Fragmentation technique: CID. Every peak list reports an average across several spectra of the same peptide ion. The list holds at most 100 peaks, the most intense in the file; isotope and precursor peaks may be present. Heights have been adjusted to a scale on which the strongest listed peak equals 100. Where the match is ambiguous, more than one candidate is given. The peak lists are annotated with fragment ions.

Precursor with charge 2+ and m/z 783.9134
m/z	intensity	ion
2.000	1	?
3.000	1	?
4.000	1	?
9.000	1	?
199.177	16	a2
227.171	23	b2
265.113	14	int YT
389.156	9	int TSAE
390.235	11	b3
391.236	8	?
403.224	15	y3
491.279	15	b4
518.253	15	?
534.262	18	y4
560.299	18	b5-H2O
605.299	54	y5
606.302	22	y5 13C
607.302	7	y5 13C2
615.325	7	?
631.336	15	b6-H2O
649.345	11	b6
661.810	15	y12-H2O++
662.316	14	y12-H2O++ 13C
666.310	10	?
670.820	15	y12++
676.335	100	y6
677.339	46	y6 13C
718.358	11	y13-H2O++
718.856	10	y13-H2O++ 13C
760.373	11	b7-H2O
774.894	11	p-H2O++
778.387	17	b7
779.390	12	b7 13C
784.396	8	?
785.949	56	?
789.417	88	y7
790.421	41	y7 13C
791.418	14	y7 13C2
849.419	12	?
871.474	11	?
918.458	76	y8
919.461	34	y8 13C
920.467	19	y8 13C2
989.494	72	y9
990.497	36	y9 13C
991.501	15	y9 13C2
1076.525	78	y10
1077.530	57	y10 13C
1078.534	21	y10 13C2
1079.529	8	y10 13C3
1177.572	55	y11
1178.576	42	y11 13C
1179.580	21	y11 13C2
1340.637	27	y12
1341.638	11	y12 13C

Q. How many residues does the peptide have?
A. Its length is 14 residues.

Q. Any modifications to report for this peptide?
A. Modifications to report: none.

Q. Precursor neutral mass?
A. Multiplying (m/z − 1.00728) by 2 gives a neutral mass of 1565.812 Da.

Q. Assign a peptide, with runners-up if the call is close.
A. LLYTSAELAAMEVR
Chance of being right: 99%

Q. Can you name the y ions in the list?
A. y3, y4, y5, y6, y7, y8, y9, y10, y11 and y12.

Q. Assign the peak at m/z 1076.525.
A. The signal at m/z 1076.525 corresponds to y10, namely the last 10 residues (SAELAAMEVR), charge 1+.

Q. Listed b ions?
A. b2, b3, b4, b6 and b7.

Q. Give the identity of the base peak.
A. That peak, m/z 676.335, is y6: the last 6 residues (AAMEVR), charge 1+.